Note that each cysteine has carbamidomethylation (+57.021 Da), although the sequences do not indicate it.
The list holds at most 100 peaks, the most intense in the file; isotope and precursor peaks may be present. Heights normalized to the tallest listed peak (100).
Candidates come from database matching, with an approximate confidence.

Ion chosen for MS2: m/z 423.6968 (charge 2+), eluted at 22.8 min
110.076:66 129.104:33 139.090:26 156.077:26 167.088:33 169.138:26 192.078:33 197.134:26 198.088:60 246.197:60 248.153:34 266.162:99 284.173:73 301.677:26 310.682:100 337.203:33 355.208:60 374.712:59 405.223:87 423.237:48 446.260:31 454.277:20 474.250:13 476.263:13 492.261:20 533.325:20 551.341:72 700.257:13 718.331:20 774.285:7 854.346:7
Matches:
#1 GAS(+79.97)PVAHK (prob. 0.99)
Modified residues: phosphorylation on S3 | Error: -0.7 ppm | Bond coverage: 5 of 7 | Observed mass: 845.379 Da | Order taken from the database: G1-A2, H7-K8
Ion assignments: 310.68 y6-H3PO4^2 | 266.16 y2-H2O | 405.22 PVAH internal | 284.17 y2 | 551.34 y5 | 198.09 b3-H3PO4 | 355.21 y3 | 374.71 parent-H3PO4^2 | 129.10 y1-H2O | 454.28 y4 | 718.33 y6

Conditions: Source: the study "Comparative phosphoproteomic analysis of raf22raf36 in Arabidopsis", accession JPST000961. This one is from Arabidopsis thaliana. The digestion used trypsin. Recorded on TripleTOF 5600.